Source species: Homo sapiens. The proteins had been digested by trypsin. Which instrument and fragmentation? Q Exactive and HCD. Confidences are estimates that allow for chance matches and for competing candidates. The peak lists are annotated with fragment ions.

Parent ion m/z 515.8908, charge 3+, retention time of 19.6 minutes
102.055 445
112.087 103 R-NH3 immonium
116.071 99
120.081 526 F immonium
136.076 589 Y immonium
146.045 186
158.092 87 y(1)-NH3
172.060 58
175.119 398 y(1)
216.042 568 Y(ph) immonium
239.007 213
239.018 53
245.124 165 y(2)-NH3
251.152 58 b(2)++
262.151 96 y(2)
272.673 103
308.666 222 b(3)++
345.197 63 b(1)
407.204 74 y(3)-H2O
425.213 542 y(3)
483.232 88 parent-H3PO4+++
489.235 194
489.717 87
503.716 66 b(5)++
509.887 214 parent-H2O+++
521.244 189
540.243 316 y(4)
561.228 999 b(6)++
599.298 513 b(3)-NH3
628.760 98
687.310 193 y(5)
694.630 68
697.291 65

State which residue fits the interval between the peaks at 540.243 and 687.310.
The two peaks differ by 147.067; this matches phenylalanine (F), residue mass 147.068.

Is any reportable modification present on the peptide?
Affirmative: a TMT 6/10/11-plex tag on the N-terminus and phosphorylation on Y4.

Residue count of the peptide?
Number of residues: 9.

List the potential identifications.
(tmt)-DRDY(ph)FDYSR (firm)

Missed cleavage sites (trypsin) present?
Missed cleavage count: 1; located after R2.

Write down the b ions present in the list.
b1, b2, b3, b5 and b6.

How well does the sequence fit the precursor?
The error is +0.4 ppm, given a calculated m/z of 515.8906.

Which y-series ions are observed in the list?
y1, y2, y3, y4 and y5.